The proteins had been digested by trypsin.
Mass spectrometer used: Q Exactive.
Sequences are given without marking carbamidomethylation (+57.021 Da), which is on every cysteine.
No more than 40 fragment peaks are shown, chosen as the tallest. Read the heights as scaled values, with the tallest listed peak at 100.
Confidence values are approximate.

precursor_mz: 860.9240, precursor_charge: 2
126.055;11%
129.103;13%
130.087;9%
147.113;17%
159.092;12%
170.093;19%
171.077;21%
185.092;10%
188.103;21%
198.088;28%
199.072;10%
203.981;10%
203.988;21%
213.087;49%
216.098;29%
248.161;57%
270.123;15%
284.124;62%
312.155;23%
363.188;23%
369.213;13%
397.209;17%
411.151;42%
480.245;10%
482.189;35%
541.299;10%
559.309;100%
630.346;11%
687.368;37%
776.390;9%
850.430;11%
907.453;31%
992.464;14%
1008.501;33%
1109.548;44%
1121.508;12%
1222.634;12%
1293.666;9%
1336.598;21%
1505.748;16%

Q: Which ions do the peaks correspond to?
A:
mz,ion
147.113,y1 +K
248.161,y2 +T
363.188,y3 +D
559.309,y5 +PV
630.346,y6 +A
687.368,y7 +G
850.430,y8 +Y
907.453,y9 +G
1008.501,y10 +T
1109.548,y11 +T
1222.634,y12 +L
1293.666,y13 +A
1505.748,y15 +PD
216.098,b2 +QS
129.103,y1-H2O
130.087,y1-NH3
541.299,y5-H2O
198.088,b2-H2O
199.072,b2-NH3
411.151,b4-NH3
482.189,b5-NH3
188.103,a2
185.092,int. SP
213.087,int. PD
284.124,int. PDA
312.155,int. PVD
397.209,int. PDAL

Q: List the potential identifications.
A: QSPDALTTGYGAPVDTK
Est. probability: 0.99
Probably co-isolated: WTVSQETDSGEQLSR, 2+, precursor 861.90. Ions: y7 776.390, y9 992.464, y10 1121.508, y12 1336.598